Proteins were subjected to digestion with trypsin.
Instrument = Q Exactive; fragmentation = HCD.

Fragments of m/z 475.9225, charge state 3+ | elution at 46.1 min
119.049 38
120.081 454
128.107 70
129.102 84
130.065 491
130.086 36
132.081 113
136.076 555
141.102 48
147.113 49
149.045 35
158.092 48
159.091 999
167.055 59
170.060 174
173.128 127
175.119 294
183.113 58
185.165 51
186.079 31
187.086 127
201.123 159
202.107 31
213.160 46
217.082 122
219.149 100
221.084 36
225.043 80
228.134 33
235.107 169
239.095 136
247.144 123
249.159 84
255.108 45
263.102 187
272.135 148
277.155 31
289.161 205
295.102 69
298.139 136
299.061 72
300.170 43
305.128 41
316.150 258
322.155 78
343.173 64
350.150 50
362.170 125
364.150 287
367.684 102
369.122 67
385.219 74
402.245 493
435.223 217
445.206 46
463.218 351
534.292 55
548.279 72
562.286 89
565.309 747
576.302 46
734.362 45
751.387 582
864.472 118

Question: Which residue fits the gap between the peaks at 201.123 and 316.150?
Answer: The gap equals 115.027 and corresponds to aspartate (D), which has a residue mass of 115.027.

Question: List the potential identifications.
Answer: VTDFVIWYLNR 99%

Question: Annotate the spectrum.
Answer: 175.119 = y1, 289.161 = y2, 402.245 = y3, 565.309 = y4, 751.387 = y5, 864.472 = y6, 201.123 = b2, 316.150 = b3, 463.218 = b4, 562.286 = b5, 158.092 = y1-NH3, 272.135 = y2-NH3, 385.219 = y3-NH3, 548.279 = y4-NH3, 734.362 = y5-NH3, 367.684 = y5-NH3^2, 183.113 = b2-H2O, 298.139 = b3-H2O, 445.206 = b4-H2O, 173.128 = a2, 435.223 = a4, 534.292 = a5, 185.165 = int VI-CO, 213.160 = int VI, 217.082 = int TD, 219.149 = int FV-CO, 228.134 = int LN, 235.107 = int DF-CO, 247.144 = int FV, 249.159 = int YL-CO, 263.102 = int DF, 277.155 = int YL, 300.170 = int IW, 322.155 = int WY-CO, 350.150 = int WY, 362.170 = int DFV, 364.150 = int TDF, 120.081 = imm. F, 136.076 = imm. Y, 159.091 = imm. W

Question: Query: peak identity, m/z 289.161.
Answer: m/z 289.161 corresponds to y2, i.e. the last 2 residues (NR), charge 1+.

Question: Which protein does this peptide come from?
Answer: 4-aminobutyrate aminotransferase (COPRO5265_1072, B5Y9D6, Coprothermobacter proteolyticus), residues 197 to 207.

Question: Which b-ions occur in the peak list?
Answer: b2, b3, b4 and b5.